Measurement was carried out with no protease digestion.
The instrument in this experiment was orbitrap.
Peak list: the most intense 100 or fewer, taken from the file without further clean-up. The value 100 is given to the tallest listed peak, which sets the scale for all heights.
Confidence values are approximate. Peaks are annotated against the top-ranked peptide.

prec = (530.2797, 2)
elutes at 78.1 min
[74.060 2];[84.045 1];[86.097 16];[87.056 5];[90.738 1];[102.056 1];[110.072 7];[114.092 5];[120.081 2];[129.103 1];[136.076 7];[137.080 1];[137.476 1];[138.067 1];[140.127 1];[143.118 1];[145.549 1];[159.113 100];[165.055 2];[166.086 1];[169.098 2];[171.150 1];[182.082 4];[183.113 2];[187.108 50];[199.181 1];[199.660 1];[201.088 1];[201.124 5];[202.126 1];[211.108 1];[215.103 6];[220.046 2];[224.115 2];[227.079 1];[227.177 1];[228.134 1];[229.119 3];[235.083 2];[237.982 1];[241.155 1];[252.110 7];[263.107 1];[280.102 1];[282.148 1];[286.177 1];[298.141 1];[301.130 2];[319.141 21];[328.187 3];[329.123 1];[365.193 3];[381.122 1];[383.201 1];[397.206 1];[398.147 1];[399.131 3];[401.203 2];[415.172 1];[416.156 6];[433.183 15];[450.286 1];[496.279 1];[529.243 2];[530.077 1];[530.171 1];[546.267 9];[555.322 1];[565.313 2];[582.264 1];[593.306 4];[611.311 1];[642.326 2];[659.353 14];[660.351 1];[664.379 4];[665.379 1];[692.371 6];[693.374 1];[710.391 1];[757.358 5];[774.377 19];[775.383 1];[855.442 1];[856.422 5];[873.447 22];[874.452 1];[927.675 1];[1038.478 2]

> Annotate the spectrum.
182.08,y1 +Y
319.14,y2 +H
433.18,y3 +N
546.27,y4 +I
659.35,y5 +L
774.38,y6 +D
873.45,y7 +V
187.11,b2 +SV
286.18,b3 +V
401.20,b4 +D
301.13,y2-H2O
415.17,y3-H2O
416.16,y3-NH3
642.33,y5-NH3
757.36,y6-NH3
855.44,y7-H2O
856.42,y7-NH3
169.10,b2-H2O
496.28,b5-H2O
159.11,a2
199.18,int(LI-CO)
201.12,int(DL-CO)
215.10,int(VD)
224.12,int(NH-CO)
227.18,int(LI)
228.13,int(IN)
229.12,int(DL)
252.11,int(NH)
328.19,int(VDL)
365.19,int(INH)
86.10,Imm-L/I
87.06,Imm-N
110.07,Imm-H
136.08,Imm-Y
137.08,Imm-Y isotope
202.13,int(DL-CO) isotope
660.35,y5 isotope
775.38,y6 isotope
874.45,y7 isotope

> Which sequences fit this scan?
SVVDLINHY
Confidence: 0.99

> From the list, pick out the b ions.
b2, b3 and b4.

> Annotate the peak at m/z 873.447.
The ion y7 accounts for m/z 873.447: the last 7 residues (VDLINHY), charge 1+.